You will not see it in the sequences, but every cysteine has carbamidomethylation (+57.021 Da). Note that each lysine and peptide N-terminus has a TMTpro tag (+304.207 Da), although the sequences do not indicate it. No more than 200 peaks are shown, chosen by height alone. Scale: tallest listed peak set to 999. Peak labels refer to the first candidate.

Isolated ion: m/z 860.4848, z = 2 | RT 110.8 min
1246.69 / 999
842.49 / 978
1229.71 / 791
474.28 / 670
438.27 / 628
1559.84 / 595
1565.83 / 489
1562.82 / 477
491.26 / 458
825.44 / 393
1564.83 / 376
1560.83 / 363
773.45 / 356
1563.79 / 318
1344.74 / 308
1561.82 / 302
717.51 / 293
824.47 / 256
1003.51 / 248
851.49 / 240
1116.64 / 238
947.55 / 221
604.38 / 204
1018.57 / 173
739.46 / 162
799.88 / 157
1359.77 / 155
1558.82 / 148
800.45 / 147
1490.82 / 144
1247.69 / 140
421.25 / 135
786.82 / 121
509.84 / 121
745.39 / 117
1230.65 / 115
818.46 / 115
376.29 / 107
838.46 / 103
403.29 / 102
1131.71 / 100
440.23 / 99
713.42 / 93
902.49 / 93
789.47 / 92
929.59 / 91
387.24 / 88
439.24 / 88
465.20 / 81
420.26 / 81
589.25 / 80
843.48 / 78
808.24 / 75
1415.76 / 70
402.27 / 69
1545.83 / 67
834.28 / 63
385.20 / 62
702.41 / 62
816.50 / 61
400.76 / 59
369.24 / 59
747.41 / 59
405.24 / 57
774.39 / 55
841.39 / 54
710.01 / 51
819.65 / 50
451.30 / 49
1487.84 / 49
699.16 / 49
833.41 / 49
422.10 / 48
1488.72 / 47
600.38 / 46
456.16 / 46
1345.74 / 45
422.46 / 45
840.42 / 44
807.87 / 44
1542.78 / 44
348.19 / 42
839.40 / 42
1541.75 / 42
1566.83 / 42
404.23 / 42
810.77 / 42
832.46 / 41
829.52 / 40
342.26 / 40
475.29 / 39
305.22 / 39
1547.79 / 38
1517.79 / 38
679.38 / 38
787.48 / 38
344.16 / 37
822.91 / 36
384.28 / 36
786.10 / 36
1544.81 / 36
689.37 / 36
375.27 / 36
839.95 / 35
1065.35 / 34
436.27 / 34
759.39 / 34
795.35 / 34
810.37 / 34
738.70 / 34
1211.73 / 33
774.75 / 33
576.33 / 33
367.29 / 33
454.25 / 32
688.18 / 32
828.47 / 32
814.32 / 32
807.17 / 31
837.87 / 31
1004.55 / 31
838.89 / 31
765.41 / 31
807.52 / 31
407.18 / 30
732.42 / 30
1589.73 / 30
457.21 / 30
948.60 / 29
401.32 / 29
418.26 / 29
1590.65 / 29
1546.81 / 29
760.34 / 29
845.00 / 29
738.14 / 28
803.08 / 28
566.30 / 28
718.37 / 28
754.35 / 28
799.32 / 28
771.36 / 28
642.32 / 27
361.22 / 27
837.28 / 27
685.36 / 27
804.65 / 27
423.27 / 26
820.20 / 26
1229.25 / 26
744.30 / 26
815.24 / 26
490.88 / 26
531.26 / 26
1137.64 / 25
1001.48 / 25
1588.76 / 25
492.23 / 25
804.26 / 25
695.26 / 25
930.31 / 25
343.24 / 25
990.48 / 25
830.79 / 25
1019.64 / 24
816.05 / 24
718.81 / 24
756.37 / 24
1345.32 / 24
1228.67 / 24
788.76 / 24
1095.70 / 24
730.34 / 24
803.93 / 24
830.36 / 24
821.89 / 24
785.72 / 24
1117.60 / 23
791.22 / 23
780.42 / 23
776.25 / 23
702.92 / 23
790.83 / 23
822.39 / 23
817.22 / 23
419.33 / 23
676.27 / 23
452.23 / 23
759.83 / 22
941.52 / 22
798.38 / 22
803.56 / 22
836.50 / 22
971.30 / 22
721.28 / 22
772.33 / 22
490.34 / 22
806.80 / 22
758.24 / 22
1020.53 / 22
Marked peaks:
- 361.22: y2 +WR
- 474.28: y3 +L
- 589.25: y4 +D
- 702.41: y5 +L
- 773.45: y6 +A
- 387.24: y6 2+
- 902.49: y7 +E
- 1003.51: y8 +T
- 1116.64: y9 +L
- 1229.71: y10 +L
- 1344.74: y11 +D
- 376.29: b1 +A
- 491.26: b2 +D
- 604.38: b3 +L
- 717.51: b4 +L
- 818.46: b5 +T
- 947.55: b6 +E
- 1018.57: b7 +A
- 1131.71: b8 +L
- 1246.69: b9 +D
- 1359.77: b10 +L
- 1545.83: b11 +W
- 344.16: y2-NH3
- 685.36: y5-NH3
- 756.37: y6-NH3
- 1211.73: y10-H2O
- 800.45: b5-H2O
- 929.59: b6-H2O
- 1228.67: b9-H2O
- 851.49: prec-H2O 2+
- 475.29: y3 isotope
- 492.23: b2 isotope
- 718.37: b4 isotope
- 774.39: y6 isotope
- 819.65: b5 isotope
- 948.60: b6 isotope
- 1004.55: y8 isotope
- 1019.64: b7 isotope
- 1117.60: y9 isotope
- 1230.65: y10 isotope
- 1247.69: b9 isotope
- 1546.81: b11 isotope
Suggested sequence: ADLLTEALDLWR
ID confidence: firm, 99%
Modified residues: only the fixed ones
Formula: C72[13C]7H127N17[15N]2O23
Theoretical neutral mass: 1718.9528 Da
Mass error: +1.3 ppm
Cleavages seen: 11 of 11
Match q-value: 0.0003
Protein: Multi-domain regulatory protein (KY5_4184c, A0A291QC51)
Organism: Streptomyces formicae
Precursor neutral mass: 1718.955 Da
Stretches of unproven order: none

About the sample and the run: Sample origin: Streptomyces formicae. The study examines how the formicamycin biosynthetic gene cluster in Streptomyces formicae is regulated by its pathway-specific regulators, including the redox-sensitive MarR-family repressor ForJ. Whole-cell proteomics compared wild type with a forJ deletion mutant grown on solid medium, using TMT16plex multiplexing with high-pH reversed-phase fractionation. Sample details: material: whole-cell biomass; medium: SFM agar; time: 5 days growth. Digestion: trypsin. Acquired on Orbitrap Eclipse with CID. The fragment scans are low resolution (about ±0.5 m/z).